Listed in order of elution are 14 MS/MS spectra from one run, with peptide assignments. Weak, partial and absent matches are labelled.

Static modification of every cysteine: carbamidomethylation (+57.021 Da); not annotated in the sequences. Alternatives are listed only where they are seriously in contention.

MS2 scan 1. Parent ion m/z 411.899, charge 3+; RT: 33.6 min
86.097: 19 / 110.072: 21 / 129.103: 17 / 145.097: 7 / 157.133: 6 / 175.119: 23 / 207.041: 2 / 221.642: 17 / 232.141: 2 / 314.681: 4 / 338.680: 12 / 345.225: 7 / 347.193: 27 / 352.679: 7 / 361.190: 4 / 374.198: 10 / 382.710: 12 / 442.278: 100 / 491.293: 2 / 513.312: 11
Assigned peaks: 175.119: y1; 232.141: y2; 345.225: y3; 442.278: y4; 221.642: y4^2+; 513.312: y5; 361.190: b7^2+; 352.679: b7-NH3^2+; 86.097: imm L/I; 110.072: imm H
Proposed sequence: GKHQGNVAPLGR (highly likely, 90%)
Chemical formula: C52H88N20O15
Monoisotopic mass: 1232.6738 Da
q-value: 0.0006
Source protein: Polyphosphate kinase-2-related domain-containing protein (PP_1752, Q88M23)
Taxon: Pseudomonas putida
Order taken from the database: G1-V7

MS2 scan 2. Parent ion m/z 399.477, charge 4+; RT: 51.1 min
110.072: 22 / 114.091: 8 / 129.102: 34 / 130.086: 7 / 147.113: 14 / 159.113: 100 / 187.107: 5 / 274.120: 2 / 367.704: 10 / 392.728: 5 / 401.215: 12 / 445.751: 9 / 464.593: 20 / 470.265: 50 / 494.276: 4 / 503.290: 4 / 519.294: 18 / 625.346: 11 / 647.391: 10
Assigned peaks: 147.113: y1; 519.294: y4; 647.391: y5; 392.728: y6^2+; 470.265: y12^3+; 503.290: y13^3+; 187.107: b2; 129.102: y1-H2O; 130.086: y1-NH3; 159.113: a2; 274.120: int(LC); 110.072: imm H
Proposed sequence: SVSGRLPNHKLCVK (highly likely, 90%)
Chemical formula: C68H119N23O19S
Monoisotopic mass: 1593.8773 Da
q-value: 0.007
Source protein: Large ribosomal subunit protein uL30 (rpmD, Q88QL7)
Taxon: Pseudomonas putida
Order taken from the database: S3-N8, L11-V13

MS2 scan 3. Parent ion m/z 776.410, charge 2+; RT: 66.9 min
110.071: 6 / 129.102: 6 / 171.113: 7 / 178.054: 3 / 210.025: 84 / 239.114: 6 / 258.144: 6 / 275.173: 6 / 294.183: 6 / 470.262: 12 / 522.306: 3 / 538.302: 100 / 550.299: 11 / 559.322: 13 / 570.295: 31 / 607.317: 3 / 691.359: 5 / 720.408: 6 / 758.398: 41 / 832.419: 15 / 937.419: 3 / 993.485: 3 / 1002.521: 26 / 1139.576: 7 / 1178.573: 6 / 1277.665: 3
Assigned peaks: 275.173: y2; 832.419: y8; 1002.521: y10; 1139.576: y11; 570.295: y11^2+; 691.359: y13^2+; 171.113: b2; 550.299: b5; 607.317: b6; 720.408: b7; 1178.573: b12; 1277.665: b13; 129.102: y1-H2O; 258.144: y2-NH3; 522.306: a5; 110.071: imm H
Proposed sequence: AVLEHGITGNGEVQK (almost certain, 99%)
Chemical formula: C66H110N20O23
Monoisotopic mass: 1550.8053 Da
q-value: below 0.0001
Source protein: Histidine--tRNA ligase (hisS, A0A1Q9QV63)
Taxon: Pseudomonas putida
Order taken from the database: A1-V2, L3-E4, T8-E12, Q14-K15

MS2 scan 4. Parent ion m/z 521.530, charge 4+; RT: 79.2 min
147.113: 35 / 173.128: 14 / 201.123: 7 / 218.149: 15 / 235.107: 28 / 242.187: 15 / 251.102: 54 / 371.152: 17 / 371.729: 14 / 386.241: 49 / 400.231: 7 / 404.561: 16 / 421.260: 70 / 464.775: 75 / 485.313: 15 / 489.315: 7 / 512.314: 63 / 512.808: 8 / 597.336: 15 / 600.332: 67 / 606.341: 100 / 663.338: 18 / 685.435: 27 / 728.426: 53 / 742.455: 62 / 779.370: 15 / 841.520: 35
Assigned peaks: 489.315: y4; 685.435: y6; 742.455: y7; 371.729: y7^2+; 841.520: y8; 421.260: y8^2+; 606.341: y12^2+; 404.561: y12^3+; 242.187: b2; 597.336: y12-H2O^2+; 371.152: int(PGTD)
Proposed sequence: LKVNAGCEPGTDVGPVVSKR (highly likely, 90%)
Chemical formula: C88H151N27O29S
Monoisotopic mass: 2082.0892 Da
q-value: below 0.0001
Source protein: methylmalonate-semialdehyde dehydrogenase (CoA acylating) (mmsA-II, Q88E01)
Taxon: Pseudomonas putida
Order taken from the database: L1-K2, V3-E8, P9-D12, P15-V16, V17-R20

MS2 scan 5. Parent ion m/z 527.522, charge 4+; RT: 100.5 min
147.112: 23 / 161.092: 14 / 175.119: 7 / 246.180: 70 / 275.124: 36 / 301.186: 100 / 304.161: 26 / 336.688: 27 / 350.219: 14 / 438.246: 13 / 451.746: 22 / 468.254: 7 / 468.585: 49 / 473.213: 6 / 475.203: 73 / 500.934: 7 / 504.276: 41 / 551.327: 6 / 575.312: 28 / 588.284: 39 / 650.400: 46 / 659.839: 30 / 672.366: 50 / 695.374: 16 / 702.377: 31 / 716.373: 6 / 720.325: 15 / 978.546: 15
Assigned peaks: 147.112: y1; 301.186: y3; 438.246: y4; 551.327: y5; 650.400: y6; 978.546: y9; 275.124: b2; 475.203: b4; 588.284: b5; 473.213: b9^2+; 720.325: b14-H2O^2+; 350.219: int(VLH)
Proposed sequence: HHEAIGQGDALNDVVLHPGK (almost certain, 99%)
Chemical formula: C91H143N29O29
Monoisotopic mass: 2106.0606 Da
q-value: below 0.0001
Source protein: NAD kinase (nadK, Q88LC3)
Taxon: Pseudomonas putida
Order taken from the database: E3-A4, G6-D9, A10-L11, N12-V14, P18-G19

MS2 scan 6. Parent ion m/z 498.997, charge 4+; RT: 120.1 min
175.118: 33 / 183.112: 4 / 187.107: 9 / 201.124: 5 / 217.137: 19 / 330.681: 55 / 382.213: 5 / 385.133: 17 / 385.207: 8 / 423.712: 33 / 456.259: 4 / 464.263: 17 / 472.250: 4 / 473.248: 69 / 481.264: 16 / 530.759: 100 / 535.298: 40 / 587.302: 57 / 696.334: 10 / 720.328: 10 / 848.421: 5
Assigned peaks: 175.118: y1; 330.681: y6^2+; 423.712: y8^2+; 473.248: y9^2+; 530.759: y10^2+; 587.302: y11^2+; 696.334: y13^2+; 217.137: a2
Proposed sequence: MIQTQSMLDVADNSGARR (highly likely, 90%)
Chemical formula: C79H137N27O29S2
Monoisotopic mass: 1991.9517 Da
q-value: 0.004
Source protein: Large ribosomal subunit protein uL14 (rplN, Q88QM5)
Taxon: Pseudomonas putida
Order taken from the database: M1-Q5, S6-M7, A11-D12, N13-R17
Likely also present: YRLDGDKLAAFAR (3+, m/z 499.27): 464.263: y4; 535.298: y5; 720.328: b6; 848.421: b7

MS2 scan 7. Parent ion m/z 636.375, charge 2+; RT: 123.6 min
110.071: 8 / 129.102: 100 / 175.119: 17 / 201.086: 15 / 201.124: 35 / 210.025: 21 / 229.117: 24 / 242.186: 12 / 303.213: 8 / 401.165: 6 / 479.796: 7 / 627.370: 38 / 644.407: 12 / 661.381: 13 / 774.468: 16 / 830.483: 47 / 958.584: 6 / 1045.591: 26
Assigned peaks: 303.213: y2; 644.407: y5; 830.483: y6; 958.584: y7; 479.796: y7^2+; 201.086: b2; 129.102: y1-H2O; 627.370: precursor-H2O^2+
Proposed sequence: EALKWILDRK (almost certain, 99%)
Chemical formula: C59H98N16O15
Monoisotopic mass: 1270.7398 Da
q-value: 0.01
Source protein: Arginine deiminase (arcA, Q88P52)
Taxon: Pseudomonas putida
Order taken from the database: E1-A2, I6-D8, R9-K10
Likely also present: VEGDVISVQSLK (2+, m/z 637.35): 229.117: b2; 401.165: b4; 661.381: y6; 774.468: y7; 1045.591: y10

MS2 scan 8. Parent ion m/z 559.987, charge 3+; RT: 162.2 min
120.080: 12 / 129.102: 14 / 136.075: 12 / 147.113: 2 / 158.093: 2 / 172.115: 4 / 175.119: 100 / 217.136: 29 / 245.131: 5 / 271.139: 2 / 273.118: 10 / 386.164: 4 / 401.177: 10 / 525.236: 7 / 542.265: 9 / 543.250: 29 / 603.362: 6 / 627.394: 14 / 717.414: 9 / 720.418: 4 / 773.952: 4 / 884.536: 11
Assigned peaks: 147.113: y1; 627.394: y5; 884.536: y8; 603.362: y11^2+; 717.414: y13^2+; 773.952: y14^2+; 245.131: b2; 129.102: y1-H2O; 217.136: a2
Proposed sequence: MLLDHALSGLNLRPK (more likely than not, 75%) / MLLDHALSGLNIRPK (less likely, 15%)
The I/L forms fit the peaks equally well.

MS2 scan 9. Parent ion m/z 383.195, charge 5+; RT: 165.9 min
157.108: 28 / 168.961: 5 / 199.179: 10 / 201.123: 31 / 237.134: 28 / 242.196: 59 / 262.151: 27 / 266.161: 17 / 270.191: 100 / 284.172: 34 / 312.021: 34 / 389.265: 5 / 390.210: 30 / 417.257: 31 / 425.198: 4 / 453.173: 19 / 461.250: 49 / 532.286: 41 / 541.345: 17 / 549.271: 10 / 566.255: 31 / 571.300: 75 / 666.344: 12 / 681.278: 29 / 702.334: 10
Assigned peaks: 284.172: y2; 571.300: y5; 702.334: y6; 270.191: b2; 417.257: b3; 532.286: b4; 549.271: b9^2+; 266.161: y2-H2O; 242.196: a2; 389.265: a3; 237.134: int(VH); 425.198: int(GMVH); 453.173: int(AHED)
Proposed sequence: RLFDLAHEDIMGMVHK (highly likely, 90%)
Chemical formula: C84H134N24O23S2
Monoisotopic mass: 1910.9495 Da
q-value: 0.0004
Source protein: Phenylalanine-4-hydroxylase (phhA, Q88EH3)
Taxon: Pseudomonas putida
Order taken from the database: R1-L2, L5-D9, G12-V14, H15-K16

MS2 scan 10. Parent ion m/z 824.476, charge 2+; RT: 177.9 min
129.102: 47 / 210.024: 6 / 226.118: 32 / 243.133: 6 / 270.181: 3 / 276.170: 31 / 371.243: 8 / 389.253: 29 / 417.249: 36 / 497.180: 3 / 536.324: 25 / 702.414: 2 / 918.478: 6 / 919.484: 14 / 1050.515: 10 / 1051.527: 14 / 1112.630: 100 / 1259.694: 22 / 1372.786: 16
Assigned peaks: 702.414: y8; 1112.630: y12; 1259.694: y13; 1372.786: y14; 276.170: b2; 389.253: b3; 536.324: b4; 129.102: y1-H2O; 371.243: b3-H2O; 243.133: int(EI)
Proposed sequence: FKLFPAEISGGVAAIK (highly likely, 90%)
Chemical formula: C79H126N18O20
Monoisotopic mass: 1646.9396 Da
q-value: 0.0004
Order taken from the database: F1-K2, P5-I8, S9-K16

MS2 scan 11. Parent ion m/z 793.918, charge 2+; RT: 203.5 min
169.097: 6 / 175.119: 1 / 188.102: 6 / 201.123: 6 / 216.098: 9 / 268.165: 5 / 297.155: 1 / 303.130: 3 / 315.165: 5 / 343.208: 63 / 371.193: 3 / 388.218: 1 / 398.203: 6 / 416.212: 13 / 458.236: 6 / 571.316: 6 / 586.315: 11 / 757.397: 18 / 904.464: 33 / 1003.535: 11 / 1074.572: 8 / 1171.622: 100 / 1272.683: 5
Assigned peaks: 175.119: y1; 343.208: y3; 458.236: y4; 571.316: y5; 757.397: y6; 904.464: y7; 1003.535: y8; 1074.572: y9; 1171.622: y10; 586.315: y10^2+; 1272.683: y11; 201.123: b2; 315.165: b3; 416.212: b4; 297.155: b3-H2O; 398.203: b4-H2O; 388.218: a4; 169.097: int(PA); 188.102: int(NT-CO); 216.098: int(NT); 268.165: int(PAV); 303.130: int(SNT)
Proposed sequence: LSNTPAVFWLDPAR (almost certain, 99%)
Chemical formula: C74H111N19O20
Monoisotopic mass: 1585.8253 Da
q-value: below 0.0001
Source protein: Isocitrate dehydrogenase [NADP] (idh, Q88FS1)
Taxon: Pseudomonas putida
Order taken from the database: L1-S2, P12-A13

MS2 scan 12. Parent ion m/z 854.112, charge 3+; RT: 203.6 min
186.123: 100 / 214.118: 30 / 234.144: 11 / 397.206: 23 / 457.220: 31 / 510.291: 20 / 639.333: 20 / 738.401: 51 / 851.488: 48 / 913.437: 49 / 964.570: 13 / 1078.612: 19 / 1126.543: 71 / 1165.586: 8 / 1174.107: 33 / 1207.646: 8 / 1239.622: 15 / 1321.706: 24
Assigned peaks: 234.144: y2; 397.206: y3; 510.291: y4; 639.333: y5; 738.401: y6; 851.488: y7; 964.570: y8; 1078.612: y9; 1207.646: y10; 1321.706: y11; 1174.107: y21^2+; 214.118: b2; 1126.543: b11; 1239.622: b12; 1165.586: y21-NH3^2+; 186.123: a2
Proposed sequence: NVPARSDLSADINENLIVELYSK (almost certain, 99%)
Chemical formula: C111H182N30O39
Monoisotopic mass: 2559.3180 Da
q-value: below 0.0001
Source protein: Small ribosomal subunit protein uS4 (rpsD, Q88QL2)
Taxon: Pseudomonas putida
Order taken from the database: N1-V2, P3-D11, S22-K23

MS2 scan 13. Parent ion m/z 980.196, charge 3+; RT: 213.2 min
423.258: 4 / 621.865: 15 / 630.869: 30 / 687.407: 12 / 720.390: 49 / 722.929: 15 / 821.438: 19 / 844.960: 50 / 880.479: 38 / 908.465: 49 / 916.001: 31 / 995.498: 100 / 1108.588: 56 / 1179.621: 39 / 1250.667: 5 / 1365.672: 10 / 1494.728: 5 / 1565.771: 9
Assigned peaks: 423.258: y3; 720.390: y6; 821.438: y7; 908.465: y8; 995.498: y9; 1108.588: y10; 1179.621: y11; 1250.667: y12; 1365.672: y13; 1494.728: y14; 1565.771: y15; 630.869: b12^2+; 687.407: b13^2+; 722.929: b14^2+; 844.960: b16^2+; 880.479: b17^2+; 916.001: b18^2+; 621.865: b12-H2O^2+
Proposed sequence: LAESHKPLVATLLAEDAALSSTPEAYLK (highly likely, 90%)
Chemical formula: C132H216N32O43
Monoisotopic mass: 2937.5699 Da
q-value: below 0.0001
Source protein: 2,3,4,5-tetrahydropyridine-2,6-dicarboxylate N-succinyltransferase (dapD, Q88MP1)
Taxon: Pseudomonas putida
Order taken from the database: L1-L12, P23-A25, Y26-K28

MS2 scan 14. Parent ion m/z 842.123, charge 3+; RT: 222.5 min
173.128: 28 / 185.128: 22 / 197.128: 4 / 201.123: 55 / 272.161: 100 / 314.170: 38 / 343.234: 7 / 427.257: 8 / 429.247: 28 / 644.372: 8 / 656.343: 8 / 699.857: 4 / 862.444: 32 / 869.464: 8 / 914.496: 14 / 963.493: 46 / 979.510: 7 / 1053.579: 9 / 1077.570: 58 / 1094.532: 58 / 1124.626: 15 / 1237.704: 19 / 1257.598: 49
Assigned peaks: 656.343: y6; 869.464: y8; 1053.579: y10; 1124.626: y11; 1237.704: y12; 979.510: y19^2+; 1077.570: y21^2+; 201.123: b2; 272.161: b3; 173.128: a2; 185.128: int(IA); 197.128: int(VP)
Proposed sequence: SIAVPVYDASGQVLAALNVSTHVGR (highly likely, 90%)
Chemical formula: C111H182N32O35
Monoisotopic mass: 2523.3445 Da
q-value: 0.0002
Source protein: Transcription regulatory protein (Pca regulon) (pcaR, Q88N41)
Taxon: Pseudomonas putida
Order taken from the database: S1-I2, P5-V6, Y7-V13, A16-L17, N18-V19, S20-R25

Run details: Species sampled: Pseudomonas putida KT2440. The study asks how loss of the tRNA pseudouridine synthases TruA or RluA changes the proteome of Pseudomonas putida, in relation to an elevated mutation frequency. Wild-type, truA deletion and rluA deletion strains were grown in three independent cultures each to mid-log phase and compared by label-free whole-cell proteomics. Recorded for this sample: strain: PaW85 (KT2440 isogenic); material: whole cells; genotype: wild type; medium: M9 glucose + casamino acids; time: mid-log phase. The sample was digested using trypsin. The instrument was LTQ Orbitrap XL.